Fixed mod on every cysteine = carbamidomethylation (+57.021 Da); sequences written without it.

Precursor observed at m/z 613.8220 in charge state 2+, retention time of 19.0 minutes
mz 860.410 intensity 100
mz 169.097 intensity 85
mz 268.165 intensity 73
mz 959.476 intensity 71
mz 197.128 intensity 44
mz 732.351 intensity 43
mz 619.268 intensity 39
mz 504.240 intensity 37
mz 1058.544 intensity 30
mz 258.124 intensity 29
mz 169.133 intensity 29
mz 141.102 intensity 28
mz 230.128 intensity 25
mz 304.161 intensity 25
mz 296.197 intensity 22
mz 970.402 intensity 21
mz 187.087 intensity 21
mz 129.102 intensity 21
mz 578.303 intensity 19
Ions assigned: y2+ = 304.161; y4+ = 504.240; y5+ = 619.268; y6+ = 732.351; y7+ = 860.410; y8+ = 959.476; y9+ = 1058.544; y10++ = 578.303; b2+ = 169.097; b3+ = 268.165; a2+ = 141.102; internal PV-CO = 169.133; internal PV = 197.128; internal PVV = 296.197
Peptide candidates:
  APVVQIDAEER - 99%
Elemental formula: C52H87N15O19; Theoretical neutral mass: 1225.6303 Da; Precursor error: -0.7 ppm; Explained intensity: 85%; Cleavages seen: 8 of 10; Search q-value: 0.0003; Residues whose order the peaks leave open: A8-E9, E10-R11

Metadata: Recorded for this sample: material: biological traces on historical clothing; extract: SDS-PAGE single band, trypsin digest. Protease: trypsin. Spectra from Orbitrap Astral.